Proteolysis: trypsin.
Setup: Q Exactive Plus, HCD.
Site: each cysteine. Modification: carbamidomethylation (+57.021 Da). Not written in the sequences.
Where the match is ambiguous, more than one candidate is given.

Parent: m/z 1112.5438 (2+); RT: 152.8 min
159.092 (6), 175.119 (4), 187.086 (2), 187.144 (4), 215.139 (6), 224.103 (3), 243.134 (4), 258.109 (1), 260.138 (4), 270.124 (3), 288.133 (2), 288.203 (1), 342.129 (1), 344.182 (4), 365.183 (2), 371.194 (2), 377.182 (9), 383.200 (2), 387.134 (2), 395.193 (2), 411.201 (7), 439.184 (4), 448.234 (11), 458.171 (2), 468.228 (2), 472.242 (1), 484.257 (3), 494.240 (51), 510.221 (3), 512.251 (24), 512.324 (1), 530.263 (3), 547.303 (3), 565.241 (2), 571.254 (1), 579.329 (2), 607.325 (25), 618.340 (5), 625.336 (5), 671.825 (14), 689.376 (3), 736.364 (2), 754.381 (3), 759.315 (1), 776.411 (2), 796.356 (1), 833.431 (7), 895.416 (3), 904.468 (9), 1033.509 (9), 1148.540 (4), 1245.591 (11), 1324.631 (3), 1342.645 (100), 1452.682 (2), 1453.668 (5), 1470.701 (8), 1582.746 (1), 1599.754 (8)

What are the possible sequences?
(pyro)-QIWTLEQPPDEAGSAAVCLR
Estimated confidence: 0.99

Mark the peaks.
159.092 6 immonium W
175.119 4 y1+
187.086 2 unknown
187.144 4 int(TL-CO)
215.139 6 int(TL)
224.103 3 unknown
243.134 4 int(LE)
258.109 1 int(EQ)
260.138 4 int(WT-CO)
270.124 3 int(WT-H2O)
288.133 2 int(WT)
288.203 1 y2+
342.129 1 int(PDE)
344.182 4 int(TLE)
365.183 2 unknown
371.194 2 int(LEQ)
377.182 9 unknown
383.200 2 unknown
387.134 2 unknown
395.193 2 unknown
411.201 7 b3+
439.184 4 int(PPDE)
448.234 11 y3+
458.171 2 unknown
468.228 2 unknown
472.242 1 int(TLEQ)
484.257 3 a4+
494.240 51 b4-H2O+
510.221 3 int(PPDEA)
512.251 24 b4+
512.324 1 unknown
530.263 3 int(WTLE)
547.303 3 y4+
565.241 2 unknown
571.254 1 unknown
579.329 2 unknown
607.325 25 b5-H2O+
618.340 5 y5+
625.336 5 b5+
671.825 14 y13++
689.376 3 y6+
736.364 2 b6-H2O+
754.381 3 b6+
759.315 1 unknown
776.411 2 y7+
796.356 1 unknown
833.431 7 y8+
895.416 3 unknown
904.468 9 y9+
1033.509 9 y10+
1148.540 4 y11+
1245.591 11 y12+
1324.631 3 y13-H2O+
1342.645 100 y13+
1452.682 2 y14-H2O+
1453.668 5 y14-NH3+
1470.701 8 y14+
1582.746 1 unknown
1599.754 8 y15+

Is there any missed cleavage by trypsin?
None were missed.

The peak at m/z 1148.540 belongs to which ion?
Peak m/z 1148.540 -> y11+: the last 11 residues (DEAGSAAVCLR), charge 1+.